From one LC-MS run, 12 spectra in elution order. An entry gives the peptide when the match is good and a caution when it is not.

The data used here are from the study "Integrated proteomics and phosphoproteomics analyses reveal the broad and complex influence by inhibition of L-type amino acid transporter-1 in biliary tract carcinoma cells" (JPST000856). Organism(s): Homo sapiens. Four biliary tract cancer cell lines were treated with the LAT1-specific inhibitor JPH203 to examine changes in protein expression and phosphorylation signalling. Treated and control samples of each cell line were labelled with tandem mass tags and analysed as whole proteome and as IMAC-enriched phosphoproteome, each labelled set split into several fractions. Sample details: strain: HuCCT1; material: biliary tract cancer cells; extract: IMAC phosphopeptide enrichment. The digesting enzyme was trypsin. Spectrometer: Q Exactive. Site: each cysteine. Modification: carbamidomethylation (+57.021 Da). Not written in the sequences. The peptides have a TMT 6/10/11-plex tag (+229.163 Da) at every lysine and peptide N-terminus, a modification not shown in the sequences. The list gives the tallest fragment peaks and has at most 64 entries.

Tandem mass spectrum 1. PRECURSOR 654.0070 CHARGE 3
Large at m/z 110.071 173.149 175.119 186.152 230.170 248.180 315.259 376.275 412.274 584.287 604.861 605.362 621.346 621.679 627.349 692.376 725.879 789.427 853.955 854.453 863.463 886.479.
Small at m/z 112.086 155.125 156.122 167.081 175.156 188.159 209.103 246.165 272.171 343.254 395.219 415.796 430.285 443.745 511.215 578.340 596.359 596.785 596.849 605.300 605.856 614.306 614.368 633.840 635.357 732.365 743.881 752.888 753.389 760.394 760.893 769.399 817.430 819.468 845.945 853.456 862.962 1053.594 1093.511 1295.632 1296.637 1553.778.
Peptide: IS[+79.9663]PSHSRPPGGSDK, probability 70%; alternatively ISPSHS[+79.9663]RPPGGSDK, probability 15%; alternatively ISPS[+79.9663]HSRPPGGSDK, probability 15%
Measured neutral mass: 1958.999 Da
Marked peaks, taking the likeliest candidate:
mz,ion
376.28,y1
578.34,y3
635.36,y4
692.38,y5
789.43,y6
395.22,y6++
886.48,y7
443.75,y7++
633.84,y10++
725.88,y12++
343.25,b1
760.39,y13-H3PO4++
412.27,b2-H3PO4
596.36,b4-H3PO4
743.88,b13-H3PO4++
315.26,a1
621.35,p-H3PO4+++
511.22,int(PPGGSD)
110.07,imm H
112.09,imm R-NH3
230.17,tag ion
621.68,p-H3PO4+++ isotope
760.89,y13-H3PO4++ isotope

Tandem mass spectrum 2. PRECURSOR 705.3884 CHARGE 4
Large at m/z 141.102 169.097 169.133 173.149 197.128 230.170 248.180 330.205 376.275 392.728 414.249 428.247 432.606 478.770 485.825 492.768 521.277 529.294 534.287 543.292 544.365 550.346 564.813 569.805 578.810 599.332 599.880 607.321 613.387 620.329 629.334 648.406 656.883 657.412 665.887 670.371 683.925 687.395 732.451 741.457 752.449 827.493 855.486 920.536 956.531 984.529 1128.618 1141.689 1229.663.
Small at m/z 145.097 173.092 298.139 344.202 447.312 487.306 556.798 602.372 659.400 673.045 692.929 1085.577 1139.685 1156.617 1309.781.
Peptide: M[+15.9949]SETAPAETATPAPVEKSPAK isolated at M+2, probability 90%
Monoisotopic mass: 2815.5246 Da | Measured neutral mass: 2817.524 Da (M+2 peak)
Marked peaks:
mz,ion
376.28,y1
447.31,y2
544.37,y3
657.41,y8++
692.93,y9++
741.46,y10++
827.49,y12++
613.39,y4-H2O
485.83,y5-H2O++
550.35,y6-H2O++
599.88,y7-H2O++
648.41,y8-H2O++
683.93,y9-H2O++
732.45,y10-H2O++
298.14,int(PAE)
230.17,tag ion

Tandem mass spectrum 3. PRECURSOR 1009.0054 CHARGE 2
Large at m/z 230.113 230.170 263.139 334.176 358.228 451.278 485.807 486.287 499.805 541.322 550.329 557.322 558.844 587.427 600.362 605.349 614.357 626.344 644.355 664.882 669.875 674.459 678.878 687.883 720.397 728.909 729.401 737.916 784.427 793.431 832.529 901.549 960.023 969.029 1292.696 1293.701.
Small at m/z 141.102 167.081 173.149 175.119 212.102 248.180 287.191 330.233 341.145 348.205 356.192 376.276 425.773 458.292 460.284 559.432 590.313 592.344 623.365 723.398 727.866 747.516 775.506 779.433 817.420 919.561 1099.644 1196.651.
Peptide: KSTGS[+79.9663]PTQETQAPF, probability 85%; alternatively KSTGSPT[+79.9663]QETQAPF, probability 10%
Monoisotopic mass: 2015.9971 Da | Error: -0.4 ppm | Measured neutral mass: 2015.996 Da
Marked peaks, taking the likeliest candidate:
mz,ion
263.14,y2
334.18,y3
587.43,b1
674.46,b2
775.51,b3
832.53,b4
727.87,b9++
901.55,b5-H3PO4
1099.64,b7-H3PO4
550.33,b7-H3PO4++
590.31,b7-H2O++
614.36,b8-H3PO4++
678.88,b9-H3PO4++
729.40,b10-H3PO4++
793.43,b11-H3PO4++
559.43,a1
747.52,a3
960.02,p-H3PO4++
230.17,tag ion

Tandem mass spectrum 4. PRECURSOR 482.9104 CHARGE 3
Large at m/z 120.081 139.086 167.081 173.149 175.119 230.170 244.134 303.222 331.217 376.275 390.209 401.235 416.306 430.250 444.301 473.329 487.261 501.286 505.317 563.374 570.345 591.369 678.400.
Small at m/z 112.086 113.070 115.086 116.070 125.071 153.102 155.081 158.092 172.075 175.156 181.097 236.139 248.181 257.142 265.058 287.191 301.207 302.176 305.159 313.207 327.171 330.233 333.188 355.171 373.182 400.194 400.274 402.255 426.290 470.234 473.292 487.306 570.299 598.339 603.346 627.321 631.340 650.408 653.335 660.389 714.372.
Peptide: TLFSTT[+79.9663]PGGTR, probability 85%; alternatively TLFST[+79.9663]TPGGTR, probability 10%
Monoisotopic mass: 1445.7119 Da | Error: -1.7 ppm | Measured neutral mass: 1445.709 Da
Marked peaks, taking the likeliest candidate:
mz,ion
175.12,y1
333.19,y3
390.21,y4
487.26,y5
244.13,y5++
331.22,b1
444.30,b2
591.37,b3
678.40,b4
158.09,y1-NH3
373.18,y4-NH3
470.23,y5-NH3
570.30,y6-H3PO4
426.29,b2-H2O
660.39,b4-H2O
303.22,a1
416.31,a2
563.37,a3
650.41,a4
155.08,int(PG)
112.09,imm R-NH3
120.08,imm F
230.17,tag ion

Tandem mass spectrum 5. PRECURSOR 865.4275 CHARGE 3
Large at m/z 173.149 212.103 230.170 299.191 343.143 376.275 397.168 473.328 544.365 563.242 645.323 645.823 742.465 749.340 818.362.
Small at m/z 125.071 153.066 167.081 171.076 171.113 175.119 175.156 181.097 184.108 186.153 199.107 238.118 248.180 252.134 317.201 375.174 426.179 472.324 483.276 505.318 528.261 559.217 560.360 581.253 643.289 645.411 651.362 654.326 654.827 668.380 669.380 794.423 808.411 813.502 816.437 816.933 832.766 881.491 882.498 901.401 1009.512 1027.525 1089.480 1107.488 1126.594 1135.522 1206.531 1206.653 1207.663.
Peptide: GGS[+79.9663]DDSSKDPIDVNYEK isolated at M+1, probability 70%; alternatively GGSDDS[+79.9663]SKDPIDVNYEK isolated at M+1, probability 10%
Measured neutral mass: 2593.261 Da (M+1 peak)
Marked peaks, taking the likeliest candidate:
mz,ion
376.28,y1
505.32,y2
668.38,y3
881.49,y5
1206.65,y8
528.26,b4-H3PO4
643.29,b5-H3PO4
645.32,b9-H3PO4++
230.17,tag ion
645.82,b9-H3PO4++ isotope
669.38,y3 isotope
882.50,y5 isotope
1207.66,y8 isotope

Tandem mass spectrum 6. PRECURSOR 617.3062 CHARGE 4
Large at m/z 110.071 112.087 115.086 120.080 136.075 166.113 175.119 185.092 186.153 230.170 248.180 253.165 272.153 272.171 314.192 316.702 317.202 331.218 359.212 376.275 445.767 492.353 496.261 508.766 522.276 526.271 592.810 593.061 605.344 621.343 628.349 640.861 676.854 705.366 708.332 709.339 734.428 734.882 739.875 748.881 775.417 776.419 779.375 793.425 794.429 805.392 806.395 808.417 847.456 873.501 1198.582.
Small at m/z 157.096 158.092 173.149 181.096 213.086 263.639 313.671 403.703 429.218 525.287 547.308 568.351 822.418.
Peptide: EYVLRPSYN[+0.9840]GS[+79.9663]FVTPDRR, probability 80%; alternatively EYVLRPSYNGSFVT[+79.9663]PDRR isolated at M+1, probability 10%
Measured neutral mass: 2465.196 Da
Marked peaks, taking the likeliest candidate:
mz,ion
175.12,y1
331.22,y2
166.11,y2++
272.15,y4++
359.21,b1
522.28,b2
621.34,b3
734.43,b4
445.77,b5++
676.85,b9++
705.37,b10++
158.09,y1-NH3
314.19,y2-NH3
429.22,y3-NH3
525.29,y4-H2O
526.27,y4-NH3
263.64,y4-NH3++
313.67,y5-H2O++
508.77,y9-H3PO4++
873.50,b5-NH3
739.88,b11-H3PO4++
592.81,p-H3PO4++++
157.10,int(PS-CO)
185.09,int(PS)
213.09,int(PD)
112.09,imm R-NH3
120.08,imm F
136.08,imm Y
230.17,tag ion
593.06,p-H3PO4++++ isotope

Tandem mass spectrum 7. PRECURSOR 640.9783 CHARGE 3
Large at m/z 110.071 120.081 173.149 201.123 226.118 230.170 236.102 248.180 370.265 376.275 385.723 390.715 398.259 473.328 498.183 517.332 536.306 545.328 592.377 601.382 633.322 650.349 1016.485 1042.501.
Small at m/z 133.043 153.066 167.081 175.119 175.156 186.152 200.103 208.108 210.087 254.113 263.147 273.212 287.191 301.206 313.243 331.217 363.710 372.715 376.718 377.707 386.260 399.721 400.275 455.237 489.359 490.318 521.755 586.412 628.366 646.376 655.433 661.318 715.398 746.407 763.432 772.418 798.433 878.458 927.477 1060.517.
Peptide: PAFTS[+79.9663]TEDLNCK, probability 75%; alternatively PAFTST[+79.9663]EDLNCK, probability 20%
Measured neutral mass: 1919.913 Da
Marked peaks, taking the likeliest candidate:
mz,ion
376.28,y1
536.31,y2
650.35,y3
763.43,y4
878.46,y5
398.26,b2
545.33,b3
646.38,b4
633.32,y3-NH3
746.41,y4-NH3
628.37,b4-H2O
715.40,b5-H3PO4
1060.52,b8-H3PO4
370.27,a2
517.33,a3
120.08,imm F
133.04,imm C(cam)
230.17,tag ion

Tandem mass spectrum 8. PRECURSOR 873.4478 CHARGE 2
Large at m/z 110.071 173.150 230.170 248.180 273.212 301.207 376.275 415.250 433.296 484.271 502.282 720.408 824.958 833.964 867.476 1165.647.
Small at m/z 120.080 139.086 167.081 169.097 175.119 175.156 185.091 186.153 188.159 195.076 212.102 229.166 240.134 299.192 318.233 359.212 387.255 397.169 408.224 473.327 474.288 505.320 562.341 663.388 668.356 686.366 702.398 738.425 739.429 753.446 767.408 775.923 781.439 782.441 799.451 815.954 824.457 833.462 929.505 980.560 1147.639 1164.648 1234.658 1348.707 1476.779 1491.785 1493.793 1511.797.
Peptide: ANS[+79.9663]PSLFGTEGK, probability 95%; alternatively ANSPS[+79.9663]LFGTEGK, probability 5%
Monoisotopic mass: 1744.8803 Da | Error: +0.4 ppm | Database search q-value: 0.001 | Measured neutral mass: 1744.881 Da
Marked peaks, taking the likeliest candidate:
mz,ion
376.28,y1
433.30,y2
562.34,y3
663.39,y4
720.41,y5
867.48,y6
980.56,y7
1164.65,y9
301.21,b1
415.25,b2
702.40,y5-H2O
484.27,b3-H3PO4
668.36,b5-H3PO4
781.44,b6-H3PO4
273.21,a1
387.26,a2
824.46,p-H3PO4++
120.08,imm F
230.17,tag ion

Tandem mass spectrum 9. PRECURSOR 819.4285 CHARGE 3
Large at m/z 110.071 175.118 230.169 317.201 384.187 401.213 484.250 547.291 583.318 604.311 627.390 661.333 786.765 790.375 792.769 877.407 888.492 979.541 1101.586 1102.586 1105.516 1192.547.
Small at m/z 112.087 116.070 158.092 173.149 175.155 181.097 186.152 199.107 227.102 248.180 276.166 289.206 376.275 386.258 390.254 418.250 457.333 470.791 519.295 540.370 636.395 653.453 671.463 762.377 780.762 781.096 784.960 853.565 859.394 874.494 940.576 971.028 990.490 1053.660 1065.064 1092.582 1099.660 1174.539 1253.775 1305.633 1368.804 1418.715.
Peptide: STEGGQSLDSLIKVT[+79.9663]PER isolated at M+1, probability 95%
Monoisotopic mass: 2454.2773 Da | Measured neutral mass: 2455.264 Da (M+1 peak)
Marked peaks:
mz,ion
175.12,y1
401.21,y3
317.20,b1
418.25,b2
547.29,b3
604.31,b4
661.33,b5
158.09,y1-NH3
384.19,y3-NH3
484.25,y4-H3PO4
583.32,y5-H3PO4
940.58,y6-H3PO4
470.79,y6-H3PO4++
1053.66,y7-H3PO4
1253.78,y9-H3PO4
627.39,y9-H3PO4++
1368.80,y10-H3PO4
784.96,y12-H3PO4++
859.39,b7-NH3
1174.54,b10-NH3
289.21,a1
390.25,a2
519.30,a3
671.46,int(SLIK)
112.09,imm R-NH3
230.17,tag ion

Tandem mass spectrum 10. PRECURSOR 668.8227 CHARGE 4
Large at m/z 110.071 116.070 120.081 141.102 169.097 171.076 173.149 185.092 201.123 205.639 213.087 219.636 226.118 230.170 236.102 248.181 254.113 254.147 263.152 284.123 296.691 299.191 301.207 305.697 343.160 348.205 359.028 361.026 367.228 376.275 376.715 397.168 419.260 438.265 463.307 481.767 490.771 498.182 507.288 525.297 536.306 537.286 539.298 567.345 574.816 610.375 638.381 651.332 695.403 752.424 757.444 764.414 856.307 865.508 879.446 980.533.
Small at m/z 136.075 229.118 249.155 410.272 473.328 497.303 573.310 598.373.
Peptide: AHSLGGLDPAFT[+79.9663]STEDLN[+0.9840]CK, probability 90%
Monoisotopic mass: 2671.2606 Da | Error: +0.4 ppm | Measured neutral mass: 2671.262 Da
Marked peaks:
mz,ion
376.28,y1
536.31,y2
651.33,y3
764.41,y4
879.45,y5
301.21,b1
438.27,b2
219.64,b2++
525.30,b3
263.15,b3++
638.38,b4
695.40,b5
348.21,b5++
752.42,b6
376.72,b6++
865.51,b7
980.53,b8
490.77,b8++
539.30,b9++
574.82,b10++
507.29,b3-H2O
254.15,b3-H2O++
481.77,b8-H2O++
410.27,a2
497.30,a3
141.10,int(PA-CO)
169.10,int(PA)
185.09,int(DP-CO)
201.12,int(SL)
213.09,int(DP)
229.12,int(LD)
284.12,int(DPA)
343.16,int(GGLD)
110.07,imm H
120.08,imm F
230.17,tag ion

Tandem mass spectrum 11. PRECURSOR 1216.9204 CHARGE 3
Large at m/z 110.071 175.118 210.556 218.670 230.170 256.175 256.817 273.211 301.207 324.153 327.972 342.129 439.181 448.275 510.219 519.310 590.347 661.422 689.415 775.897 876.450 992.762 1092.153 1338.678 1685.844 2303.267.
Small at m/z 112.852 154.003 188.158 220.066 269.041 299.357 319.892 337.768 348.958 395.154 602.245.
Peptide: AFAAVPTSHPPEDAPAQPPTPGPAAS[+79.9663]PEQLSFR isolated at M+1, probability 80%; alternatively AFAAVPTS[+79.9663]HPPEDAPAQPPTPGPAASPEQLSFR isolated at M+1, probability 5%
Measured neutral mass: 3647.739 Da (M+1 peak)
Marked peaks, taking the likeliest candidate:
mz,ion
175.12,y1
876.45,y7
301.21,b1
448.28,b2
519.31,b3
590.35,b4
689.42,b5
1338.68,y13-H3PO4
273.21,a1
661.42,a5
324.15,int(PPE)
342.13,int(PED)
439.18,int(PPED)
510.22,int(PPEDA)
110.07,imm H
230.17,tag ion

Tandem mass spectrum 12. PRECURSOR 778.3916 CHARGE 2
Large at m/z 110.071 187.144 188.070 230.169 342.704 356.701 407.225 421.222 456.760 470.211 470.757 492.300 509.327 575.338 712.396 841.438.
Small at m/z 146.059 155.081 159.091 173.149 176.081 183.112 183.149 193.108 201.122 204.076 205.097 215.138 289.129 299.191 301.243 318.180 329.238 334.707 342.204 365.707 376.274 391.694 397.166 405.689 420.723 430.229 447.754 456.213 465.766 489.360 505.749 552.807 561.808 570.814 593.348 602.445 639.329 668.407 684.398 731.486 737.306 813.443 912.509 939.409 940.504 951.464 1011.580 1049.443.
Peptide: VYT[+79.9663]HEVVTLW, probability 99%
Monoisotopic mass: 1554.7686 Da | Error: +0.0 ppm | Measured neutral mass: 1554.769 Da
Marked peaks:
mz,ion
205.10,y1
318.18,y2
329.24,b1
492.30,b2
939.41,b5
470.21,b5++
575.34,b3-H3PO4
712.40,b4-H3PO4
841.44,b5-H3PO4
421.22,b5-H3PO4++
940.50,b6-H3PO4
470.76,b6-H3PO4++
570.81,b8-H3PO4++
301.24,a1
183.11,int(VT-H2O)
187.14,int(TL-CO)
201.12,int(VT)
215.14,int(TL)
110.07,imm H
159.09,imm W
230.17,tag ion